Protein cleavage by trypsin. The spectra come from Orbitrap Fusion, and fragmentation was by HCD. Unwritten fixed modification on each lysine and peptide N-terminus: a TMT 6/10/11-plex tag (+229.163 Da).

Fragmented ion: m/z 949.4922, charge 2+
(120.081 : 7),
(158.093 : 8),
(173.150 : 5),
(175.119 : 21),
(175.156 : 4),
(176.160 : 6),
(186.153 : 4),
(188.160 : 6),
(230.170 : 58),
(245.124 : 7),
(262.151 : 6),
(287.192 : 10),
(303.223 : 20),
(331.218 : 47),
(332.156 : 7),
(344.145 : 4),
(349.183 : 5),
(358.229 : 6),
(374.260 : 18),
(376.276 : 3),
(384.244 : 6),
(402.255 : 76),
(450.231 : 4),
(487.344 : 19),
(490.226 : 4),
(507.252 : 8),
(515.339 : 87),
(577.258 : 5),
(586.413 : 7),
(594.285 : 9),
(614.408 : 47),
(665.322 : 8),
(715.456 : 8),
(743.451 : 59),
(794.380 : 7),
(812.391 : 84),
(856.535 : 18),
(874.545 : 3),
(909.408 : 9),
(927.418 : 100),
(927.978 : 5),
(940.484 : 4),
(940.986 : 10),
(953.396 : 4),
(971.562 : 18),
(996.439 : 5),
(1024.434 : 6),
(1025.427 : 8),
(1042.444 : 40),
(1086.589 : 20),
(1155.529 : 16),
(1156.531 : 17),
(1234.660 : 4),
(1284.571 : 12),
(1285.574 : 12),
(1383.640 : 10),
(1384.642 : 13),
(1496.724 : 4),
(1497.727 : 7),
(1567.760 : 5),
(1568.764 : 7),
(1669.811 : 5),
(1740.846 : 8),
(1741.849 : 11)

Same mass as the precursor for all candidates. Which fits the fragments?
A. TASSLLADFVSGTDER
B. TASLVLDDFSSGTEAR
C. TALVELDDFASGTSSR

C, which is TALVELDDFASGTSSR.

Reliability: 99%
Annotation:
175.12: y1 +R
262.15: y2 +S
349.18: y3 +S
450.23: y4 +T
507.25: y5 +G
594.29: y6 +S
665.32: y7 +A
812.39: y8 +F
927.42: y9 +D
1042.44: y10 +D
1155.53: y11 +L
1284.57: y12 +E
1383.64: y13 +V
1496.72: y14 +L
1567.76: y15 +A
331.22: b1 +T
402.26: b2 +A
515.34: b3 +L
614.41: b4 +V
743.45: b5 +E
856.54: b6 +L
971.56: b7 +D
1086.59: b8 +D
158.09: y1-NH3
245.12: y2-NH3
332.16: y3-NH3
490.23: y5-NH3
577.26: y6-NH3
794.38: y8-H2O
909.41: y9-H2O
1024.43: y10-H2O
1025.43: y10-NH3
384.24: b2-H2O
303.22: a1
374.26: a2
487.34: a3
586.41: a4
715.46: a5
940.48: precursor-H2O++
344.15: int LDD
120.08: immonium F
230.17: tag ion
1156.53: y11 isotope
1285.57: y12 isotope
1384.64: y13 isotope
1497.73: y14 isotope
1568.76: y15 isotope